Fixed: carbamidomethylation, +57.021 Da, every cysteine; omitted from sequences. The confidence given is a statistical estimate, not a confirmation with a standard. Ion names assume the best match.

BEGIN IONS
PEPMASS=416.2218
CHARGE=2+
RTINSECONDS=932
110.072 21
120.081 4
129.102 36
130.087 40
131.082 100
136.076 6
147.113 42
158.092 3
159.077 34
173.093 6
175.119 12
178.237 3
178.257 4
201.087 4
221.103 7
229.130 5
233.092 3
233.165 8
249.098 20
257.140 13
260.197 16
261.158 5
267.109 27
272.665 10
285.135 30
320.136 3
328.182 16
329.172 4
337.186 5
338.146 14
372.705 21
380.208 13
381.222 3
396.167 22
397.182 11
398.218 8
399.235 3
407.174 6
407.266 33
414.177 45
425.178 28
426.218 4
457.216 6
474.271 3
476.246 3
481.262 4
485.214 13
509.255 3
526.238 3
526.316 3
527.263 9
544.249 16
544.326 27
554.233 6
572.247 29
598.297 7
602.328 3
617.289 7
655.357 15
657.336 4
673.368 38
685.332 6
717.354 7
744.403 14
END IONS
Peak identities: a2 = 131.082, internal-EHF = 414.177, y1 = 147.113, y1-NH3 = 130.087, y5 = 673.368, y1-H2O = 129.102, b2 = 159.077, y3 = 407.266, internal-HF = 285.135, b5 = 572.247, b4 = 425.178, y4 = 544.326, internal-EH = 267.109, internal-EHF-H2O = 396.167, y6++ = 372.705, H immonium = 110.072, internal-EH-H2O = 249.098, y5-H2O++ = 328.182, a5 = 544.249, y2 = 260.197, y5-H2O = 655.357, y6 = 744.403, internal-AEH = 338.146, internal-AEHF = 485.214, internal-HF-CO = 257.140, a4 = 397.182, y4++ = 272.665, internal-EHFL = 527.263, internal-HFL = 398.218, internal-FL-CO = 233.165, b6 = 685.332, internal-AE-CO = 173.093, b5-H2O = 554.233, y5++ = 337.186, internal-FL = 261.158, F immonium = 120.081, a6 = 657.336, internal-AE = 201.087, y4-H2O = 526.316, internal-AEH-H2O = 320.136
Putative peptide: SAEHFLK
Probability: 99%
Other candidates: none
Modified residues: none; Formula: C38H58N10O11; Calculated monoisotopic mass: 830.4287 Da; Precursor mass error: +0.5 ppm; From protein: Pyruvate:ferredoxin oxidoreductase (Moth_0064, Q2RMD6); Position in protein: 307-313; Protein's organism: Moorella thermoacetica; Measured neutral mass: 830.429 Da

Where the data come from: Species sampled: Moorella thermoacetica ATCC 39073. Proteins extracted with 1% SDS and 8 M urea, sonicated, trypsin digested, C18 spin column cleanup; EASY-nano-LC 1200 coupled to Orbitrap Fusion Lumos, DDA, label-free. Conditions of this sample: strain: ATCC 39073. Cleaved with trypsin. Spectra were recorded on Orbitrap Fusion Lumos using HCD fragmentation.